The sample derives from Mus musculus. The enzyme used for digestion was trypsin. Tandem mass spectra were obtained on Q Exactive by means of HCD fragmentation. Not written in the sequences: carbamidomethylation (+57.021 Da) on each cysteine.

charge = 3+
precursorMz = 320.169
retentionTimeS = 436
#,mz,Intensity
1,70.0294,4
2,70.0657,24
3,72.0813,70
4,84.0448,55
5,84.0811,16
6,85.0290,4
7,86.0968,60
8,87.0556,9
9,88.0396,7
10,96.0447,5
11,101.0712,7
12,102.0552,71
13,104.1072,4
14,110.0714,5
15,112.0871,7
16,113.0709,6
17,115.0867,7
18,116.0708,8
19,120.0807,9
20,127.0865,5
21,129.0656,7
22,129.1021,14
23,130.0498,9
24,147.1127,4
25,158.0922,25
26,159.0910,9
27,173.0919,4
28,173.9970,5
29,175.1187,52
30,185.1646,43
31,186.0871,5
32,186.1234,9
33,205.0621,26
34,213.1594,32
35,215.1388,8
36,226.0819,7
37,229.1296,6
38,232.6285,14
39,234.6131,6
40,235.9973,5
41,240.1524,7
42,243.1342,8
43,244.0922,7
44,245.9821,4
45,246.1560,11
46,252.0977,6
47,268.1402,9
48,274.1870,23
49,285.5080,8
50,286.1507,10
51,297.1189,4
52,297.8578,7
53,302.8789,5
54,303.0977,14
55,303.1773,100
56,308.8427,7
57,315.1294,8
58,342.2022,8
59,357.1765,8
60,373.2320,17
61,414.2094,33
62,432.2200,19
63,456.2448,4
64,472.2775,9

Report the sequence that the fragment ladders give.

Since the precursor at m/z 320.169 has charge 3+, its neutral mass is 957.485 Da.

y-ion ladder, read starting at the C-terminus, from H2O plus a proton (19.018):
y1 175.1187: +156.1009 = R
y2 246.1560: +71.0373 = A
y3 303.1773: +57.0213 = G
y4 432.2200: +129.0427 = E
What remains between the final y ion and the whole peptide (MH+)? 526.27 = a gap, left open

b series read N-terminus first; origin at a proton (1.007):
b2 213.1594: +212.1521 = possibly L/I + V (order not shown)
b3 342.2022: +129.0428 = E
b4 456.2448: +114.0426 = N

From b 456.2448, y 432.2200 and the neutral mass: 71.03 = A

So far the sequence reads {212.1521}ENAEGAR, with masses in place of the unread parts.

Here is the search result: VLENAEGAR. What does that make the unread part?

- VL: calculated 212.152, observed 212.1521
Calculated mass 957.488 Da; observed 957.485 Da.

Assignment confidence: near certain
Labelled peaks: {"imm V": 72.0813, "imm E-H2O": 84.0448, "imm L/I": 86.0968, "imm N": 87.0556, "internal GA-CO": 101.0712, "imm E": 102.0552, "imm R-NH3": 112.0871, "internal GA": 129.0656, "y1-NH3": 158.0922, "y1": 175.1187, "a2": 185.1646, "internal NA": 186.0871, "b2": 213.1594, "internal LE-CO": 215.1388, "internal EN-H2O": 226.0819, "y2-NH3": 229.1296, "internal LE": 243.1342, "internal EN": 244.0922, "y2": 246.1560, "y3-NH3": 286.1507, "internal ENA-H2O": 297.1189, "y3": 303.1773, "internal ENA": 315.1294, "b3": 342.2022, "internal LEN": 357.1765, "y4-H2O": 414.2094, "y4": 432.2200, "b4": 456.2448}